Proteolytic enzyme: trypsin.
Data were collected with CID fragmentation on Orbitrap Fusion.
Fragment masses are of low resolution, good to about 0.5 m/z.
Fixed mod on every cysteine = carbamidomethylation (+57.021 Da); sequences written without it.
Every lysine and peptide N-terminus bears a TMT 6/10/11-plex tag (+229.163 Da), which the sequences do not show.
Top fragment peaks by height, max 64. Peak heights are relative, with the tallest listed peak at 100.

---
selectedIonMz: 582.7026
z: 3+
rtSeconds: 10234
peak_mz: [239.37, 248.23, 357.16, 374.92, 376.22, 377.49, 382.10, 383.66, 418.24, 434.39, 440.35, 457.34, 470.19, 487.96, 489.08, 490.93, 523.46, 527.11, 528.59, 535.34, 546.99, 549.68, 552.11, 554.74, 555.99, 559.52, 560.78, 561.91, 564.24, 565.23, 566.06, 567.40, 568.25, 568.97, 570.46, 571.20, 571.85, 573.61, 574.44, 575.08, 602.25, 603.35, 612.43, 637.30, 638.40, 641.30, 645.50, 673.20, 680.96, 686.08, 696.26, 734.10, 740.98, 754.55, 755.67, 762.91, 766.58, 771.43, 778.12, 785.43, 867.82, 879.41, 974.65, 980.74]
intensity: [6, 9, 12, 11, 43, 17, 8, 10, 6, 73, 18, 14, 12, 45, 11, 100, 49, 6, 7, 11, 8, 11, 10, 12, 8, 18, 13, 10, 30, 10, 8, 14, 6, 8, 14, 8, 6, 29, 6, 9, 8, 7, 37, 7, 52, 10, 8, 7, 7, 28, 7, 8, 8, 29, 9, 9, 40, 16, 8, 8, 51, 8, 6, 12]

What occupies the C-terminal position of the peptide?
K (lysine).

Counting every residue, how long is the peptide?
It has 12 residues.

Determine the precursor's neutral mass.
By the relation M = (m/z − 1.00728) × 3, M is 1745.086 Da.

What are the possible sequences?
1. VGLAALIIQDFK | 99%

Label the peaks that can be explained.
376.22 = y1; 434.39 = b7(2+); 440.35 = y5(2+); 490.93 = b8(2+); 523.46 = y2; 570.46 = b4; 612.43 = b10(2+); 638.40 = y3; 680.96 = y10(2+); 686.08 = b11(2+); 754.55 = b6; 755.67 = b6 M+1; 766.58 = y4; 974.65 = y6-H2O; 980.74 = b8

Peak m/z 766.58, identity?
It is y4 at m/z 766.58: the last 4 residues (QDFK), charge 1+.

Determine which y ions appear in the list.
y1, y2, y3, y4, y5 and y10.

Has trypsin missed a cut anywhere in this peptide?
There are none.